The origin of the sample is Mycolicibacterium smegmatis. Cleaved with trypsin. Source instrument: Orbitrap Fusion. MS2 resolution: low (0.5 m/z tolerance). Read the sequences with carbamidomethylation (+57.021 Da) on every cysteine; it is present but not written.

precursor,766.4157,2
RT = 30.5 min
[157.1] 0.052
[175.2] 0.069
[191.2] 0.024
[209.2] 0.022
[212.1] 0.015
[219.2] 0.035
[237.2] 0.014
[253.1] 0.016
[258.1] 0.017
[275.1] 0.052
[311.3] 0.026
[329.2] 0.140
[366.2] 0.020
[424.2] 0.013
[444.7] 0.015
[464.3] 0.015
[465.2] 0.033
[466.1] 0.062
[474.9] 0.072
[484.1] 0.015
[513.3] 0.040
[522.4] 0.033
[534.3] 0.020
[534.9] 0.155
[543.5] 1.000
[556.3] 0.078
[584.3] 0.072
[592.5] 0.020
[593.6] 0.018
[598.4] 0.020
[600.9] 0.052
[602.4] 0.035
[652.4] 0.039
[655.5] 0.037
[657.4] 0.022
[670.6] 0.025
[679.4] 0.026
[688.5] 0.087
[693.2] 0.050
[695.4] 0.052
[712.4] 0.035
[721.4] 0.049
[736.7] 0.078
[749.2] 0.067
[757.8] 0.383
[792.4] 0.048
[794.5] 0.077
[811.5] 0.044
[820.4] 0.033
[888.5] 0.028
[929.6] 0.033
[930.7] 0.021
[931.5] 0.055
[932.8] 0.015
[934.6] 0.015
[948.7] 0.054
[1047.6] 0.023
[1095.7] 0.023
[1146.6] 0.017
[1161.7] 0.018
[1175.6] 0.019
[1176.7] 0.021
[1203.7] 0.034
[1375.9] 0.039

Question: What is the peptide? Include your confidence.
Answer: FALDHHVNLRPGR (confidence 99%)

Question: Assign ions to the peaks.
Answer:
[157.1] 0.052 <y1-H2O>
[175.2] 0.069 <y1>
[191.2] 0.024 <a2>
[209.2] 0.022 <n/a>
[212.1] 0.015 <n/a>
[219.2] 0.035 <b2>
[237.2] 0.014 <n/a>
[253.1] 0.016 <n/a>
[258.1] 0.017 <n/a>
[275.1] 0.052 <n/a>
[311.3] 0.026 <y3-H2O>
[329.2] 0.140 <y3>
[366.2] 0.020 <n/a>
[424.2] 0.013 <n/a>
[444.7] 0.015 <n/a>
[464.3] 0.015 <n/a>
[465.2] 0.033 <n/a>
[466.1] 0.062 <n/a>
[474.9] 0.072 <y8²⁺>
[484.1] 0.015 <n/a>
[513.3] 0.040 <n/a>
[522.4] 0.033 <n/a>
[534.3] 0.020 <n/a>
[534.9] 0.155 <n/a>
[543.5] 1.000 <y9²⁺>
[556.3] 0.078 <a5>
[584.3] 0.072 <b5>
[592.5] 0.020 <n/a>
[593.6] 0.018 <n/a>
[598.4] 0.020 <y5>
[600.9] 0.052 <y10²⁺>
[602.4] 0.035 <n/a>
[652.4] 0.039 <n/a>
[655.5] 0.037 <n/a>
[657.4] 0.022 <y11²⁺>
[670.6] 0.025 <n/a>
[679.4] 0.026 <n/a>
[688.5] 0.087 <n/a>
[693.2] 0.050 <n/a>
[695.4] 0.052 <y6-NH3>
[712.4] 0.035 <y6>
[721.4] 0.049 <b6>
[736.7] 0.078 <n/a>
[749.2] 0.067 <n/a>
[757.8] 0.383 <precursor-H2O²⁺>
[792.4] 0.048 <a7>
[794.5] 0.077 <y7-NH3>
[811.5] 0.044 <y7>
[820.4] 0.033 <b7>
[888.5] 0.028 <n/a>
[929.6] 0.033 <n/a>
[930.7] 0.021 <n/a>
[931.5] 0.055 <y8-NH3>
[932.8] 0.015 <n/a>
[934.6] 0.015 <n/a>
[948.7] 0.054 <y8>
[1047.6] 0.023 <b9>
[1095.7] 0.023 <n/a>
[1146.6] 0.017 <n/a>
[1161.7] 0.018 <n/a>
[1175.6] 0.019 <n/a>
[1176.7] 0.021 <n/a>
[1203.7] 0.034 <b10>
[1375.9] 0.039 <n/a>